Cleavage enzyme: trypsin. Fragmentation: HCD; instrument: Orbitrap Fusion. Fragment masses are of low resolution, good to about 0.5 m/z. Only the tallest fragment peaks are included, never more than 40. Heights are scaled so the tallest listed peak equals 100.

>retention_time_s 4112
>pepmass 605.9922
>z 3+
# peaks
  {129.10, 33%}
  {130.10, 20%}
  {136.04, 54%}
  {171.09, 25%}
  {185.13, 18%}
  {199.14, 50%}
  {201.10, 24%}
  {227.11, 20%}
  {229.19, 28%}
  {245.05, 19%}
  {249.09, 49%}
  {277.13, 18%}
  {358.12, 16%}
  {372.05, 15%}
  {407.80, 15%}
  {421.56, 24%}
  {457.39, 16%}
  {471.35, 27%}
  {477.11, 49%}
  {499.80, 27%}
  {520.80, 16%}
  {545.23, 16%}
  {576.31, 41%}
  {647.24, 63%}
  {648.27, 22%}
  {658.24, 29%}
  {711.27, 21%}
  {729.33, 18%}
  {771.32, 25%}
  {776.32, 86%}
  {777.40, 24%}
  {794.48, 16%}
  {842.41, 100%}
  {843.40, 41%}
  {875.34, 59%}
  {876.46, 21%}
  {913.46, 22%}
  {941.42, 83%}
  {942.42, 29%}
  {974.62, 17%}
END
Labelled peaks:
129.10,y1-H2O
372.05,y3-H2O
421.56,b7++
471.35,b8++
477.11,y4
520.80,b9++
545.23,b4
576.31,y5
647.24,y6
648.27,y6 M+1
658.24,b5
771.32,b6
776.32,y7
777.40,y7 M+1
842.41,b7
843.40,b7 M+1
875.34,y8
876.46,y8 M+1
941.42,b8
942.42,b8 M+1
Ranked matches:
- (ac)-MNKEILAVVEAVSNEK - 0.90
Mods: acetylation on the N-terminus | Error: +5.5 ppm | Share of listed intensity explained: 62% | Bonds covered: 9 of 15 | Precursor neutral mass: 1814.955 Da